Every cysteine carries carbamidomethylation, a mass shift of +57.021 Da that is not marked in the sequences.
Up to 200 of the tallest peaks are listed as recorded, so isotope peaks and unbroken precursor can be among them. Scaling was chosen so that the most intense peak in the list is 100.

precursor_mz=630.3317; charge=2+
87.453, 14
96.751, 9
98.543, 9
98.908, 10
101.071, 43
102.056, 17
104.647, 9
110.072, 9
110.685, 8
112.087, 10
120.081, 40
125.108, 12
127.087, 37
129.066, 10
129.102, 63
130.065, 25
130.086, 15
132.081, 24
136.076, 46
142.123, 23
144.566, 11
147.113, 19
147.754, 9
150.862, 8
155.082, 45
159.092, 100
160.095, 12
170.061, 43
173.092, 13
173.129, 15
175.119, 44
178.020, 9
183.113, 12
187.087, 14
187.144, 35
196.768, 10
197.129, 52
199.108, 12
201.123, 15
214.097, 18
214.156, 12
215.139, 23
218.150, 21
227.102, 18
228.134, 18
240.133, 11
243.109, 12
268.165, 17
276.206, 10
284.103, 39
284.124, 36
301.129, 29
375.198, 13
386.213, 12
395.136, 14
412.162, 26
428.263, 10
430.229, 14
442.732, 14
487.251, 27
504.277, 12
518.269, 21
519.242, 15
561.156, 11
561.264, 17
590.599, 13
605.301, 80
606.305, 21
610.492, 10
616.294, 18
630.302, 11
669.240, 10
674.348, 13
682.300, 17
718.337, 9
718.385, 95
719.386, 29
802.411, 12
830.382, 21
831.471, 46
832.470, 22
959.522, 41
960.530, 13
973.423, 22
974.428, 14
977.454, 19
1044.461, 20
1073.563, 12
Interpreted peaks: 175.12 (y1 +R), 518.27 (y5), 605.30 (y6 +S), 718.39 (y7 +L), 831.47 (y8 +L), 959.52 (y9 +Q), 1073.56 (y10 +N), 301.13 (b2 +WN), 386.21 (y4-H2O), 284.10 (b2-NH3), 412.16 (b3-NH3), 101.07 (imm. Q), 112.09 (imm. R-NH3), 159.09 (imm. W), 160.10 (imm. W 13C), 606.31 (y6 13C), 719.39 (y7 13C), 832.47 (y8 13C), 960.53 (y9 13C)
Likeliest peptide: WNQLLSNSAAR (probable)
Modifications: none | Error: +5.6 ppm | Matched intensity: 36% | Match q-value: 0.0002 | From protein: Spectrin alpha chain, non-erythrocytic 1 (sptan1, A0A8C4ER16) | Species: Dicentrarchus labrax | Order not shown by the fragments: N7-A10

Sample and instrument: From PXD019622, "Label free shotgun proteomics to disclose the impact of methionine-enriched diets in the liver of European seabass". Species of origin: Dicentrarchus labrax. The sample: material: liver; time: 85 days of feeding. The sample was digested using trypsin. These spectra were measured on Q Exactive.